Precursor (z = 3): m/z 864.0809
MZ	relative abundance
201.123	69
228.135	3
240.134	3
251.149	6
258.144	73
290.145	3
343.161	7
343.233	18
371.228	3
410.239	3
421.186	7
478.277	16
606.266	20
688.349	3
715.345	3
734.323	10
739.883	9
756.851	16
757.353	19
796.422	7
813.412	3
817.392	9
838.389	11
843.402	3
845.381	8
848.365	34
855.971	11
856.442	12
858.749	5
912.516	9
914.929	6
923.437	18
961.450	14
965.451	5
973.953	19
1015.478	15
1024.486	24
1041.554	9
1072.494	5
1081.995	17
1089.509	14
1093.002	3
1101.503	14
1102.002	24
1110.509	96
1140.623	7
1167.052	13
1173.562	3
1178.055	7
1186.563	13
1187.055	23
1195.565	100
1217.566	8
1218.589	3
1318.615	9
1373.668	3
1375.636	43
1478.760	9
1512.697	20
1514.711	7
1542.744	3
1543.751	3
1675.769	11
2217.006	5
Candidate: TVGLGDTTGLYHGTQQINQGQMDR
Confidence in the match: very strong
Theoretical neutral mass: 2589.2242 Da
Protein: Cobaltochelatase subunit CobS (Pden_2189, A1B437)
Species: Paracoccus denitrificans
Cleavage: one end was not made by the enzyme
Order not shown by the fragments: T1-V2, G9-L10, G20-Q21, D23-R24
Ions assigned:
* 1195.565 = y22 2+
* 1110.509 = y20 2+
* 258.144 = b3
* 201.123 = b2
* 1375.636 = y12
* 848.365 = y7
* 1024.486 = y18 2+
* 1102.002 = y20-NH3 2+
* 1187.055 = y22-NH3 2+
* 606.266 = y5
* 1512.697 = y13
* 973.953 = y17 2+
* 757.353 = y13 2+ isotope
* 343.233 = a4
* 923.437 = y16 2+
* 1081.995 = y19 2+
* 756.851 = y13 2+
* 1015.478 = y18-H2O 2+
* 1101.503 = y20-H2O 2+
* 1089.509 = y9
* 961.450 = y8
* 1167.052 = y21 2+
* 1186.563 = y22-H2O 2+
* 1675.769 = y14
* 838.389 = y14 2+
* 734.323 = y6
* 1318.615 = y11
* 1217.566 = y10
* 343.161 = internal GLGD
* 421.186 = y3
* 914.929 = y16-NH3 2+
* 965.451 = y17-NH3 2+
* 371.228 = b4
* 1373.668 = b14
* 290.145 = y2
* 240.134 = b3-H2O
* 228.135 = internal IN
* 410.239 = b5-H2O

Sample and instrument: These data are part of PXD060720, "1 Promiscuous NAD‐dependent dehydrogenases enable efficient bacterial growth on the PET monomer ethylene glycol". Sampled organism(s): Paracoccus denitrificans SD1. Recorded for this sample: material: cells. Enzyme: trypsin. MS instrument: Orbitrap Exploris 480 | fragmentation: HCD.